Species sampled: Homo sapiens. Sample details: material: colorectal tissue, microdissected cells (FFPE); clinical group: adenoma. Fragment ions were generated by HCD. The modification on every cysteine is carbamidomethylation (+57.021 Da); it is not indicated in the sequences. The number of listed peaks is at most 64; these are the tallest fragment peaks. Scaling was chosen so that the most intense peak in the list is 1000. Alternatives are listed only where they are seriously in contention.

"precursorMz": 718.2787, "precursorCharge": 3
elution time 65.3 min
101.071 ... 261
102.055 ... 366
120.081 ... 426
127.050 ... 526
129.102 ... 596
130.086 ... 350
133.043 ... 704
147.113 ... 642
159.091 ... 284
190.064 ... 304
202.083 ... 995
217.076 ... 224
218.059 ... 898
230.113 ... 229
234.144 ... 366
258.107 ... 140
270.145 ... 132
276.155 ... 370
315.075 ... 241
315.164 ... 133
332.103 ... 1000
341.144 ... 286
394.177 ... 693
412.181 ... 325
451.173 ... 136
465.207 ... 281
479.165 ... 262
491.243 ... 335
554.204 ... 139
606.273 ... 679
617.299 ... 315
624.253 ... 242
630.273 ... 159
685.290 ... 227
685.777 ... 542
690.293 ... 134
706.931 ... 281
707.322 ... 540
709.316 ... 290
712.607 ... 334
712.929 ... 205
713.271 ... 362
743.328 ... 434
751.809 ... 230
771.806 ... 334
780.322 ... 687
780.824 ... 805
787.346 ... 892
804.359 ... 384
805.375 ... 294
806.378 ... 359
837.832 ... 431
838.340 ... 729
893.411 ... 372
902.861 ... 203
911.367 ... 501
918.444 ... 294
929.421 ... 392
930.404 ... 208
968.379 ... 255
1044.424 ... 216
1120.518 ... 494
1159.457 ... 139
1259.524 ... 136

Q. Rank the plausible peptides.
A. CGNFDGDQTNDWHDSQEK
P(correct): 99%

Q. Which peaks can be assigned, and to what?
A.
* 147.113 = y1 +K
* 276.155 = y2 +E
* 491.243 = y4 +SQ
* 606.273 = y5 +D
* 743.328 = y6 +H
* 929.421 = y7 +W
* 465.207 = y7²⁺
* 1044.424 = y8 +D
* 1259.524 = y10 +TN
* 630.273 = y10²⁺
* 751.809 = y12²⁺ +DQ
* 780.322 = y13²⁺ +G
* 837.832 = y14²⁺ +D
* 911.367 = y15²⁺ +F
* 968.379 = y16²⁺ +N
* 218.059 = b2 +CG
* 332.103 = b3 +N
* 479.165 = b4 +F
* 129.102 = y1-H2O
* 130.086 = y1-NH3
* 685.290 = y11-H2O²⁺
* 685.777 = y11-NH3²⁺
* 771.806 = y13-NH3²⁺
* 902.861 = y15-NH3²⁺
* 315.075 = b3-NH3
* 133.043 = a1
* 190.064 = a2
* 451.173 = a4
* 712.607 = prec-NH3³⁺
* 230.113 = internal-QT
* 258.107 = internal-QE
* 101.071 = Imm-Q
* 102.055 = Imm-E
* 120.081 = Imm-F
* 159.091 = Imm-W
* 780.824 = y13²⁺ M+1
* 838.340 = y14²⁺ M+1

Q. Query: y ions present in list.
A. y1, y2, y4, y5, y6, y7, y8, y10, y12, y13, y14, y15 and y16.

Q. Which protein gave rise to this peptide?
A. IgGFc-binding protein (FCGBP, Q9Y6R7), residues 5372 to 5389.

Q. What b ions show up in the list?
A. b2, b3 and b4.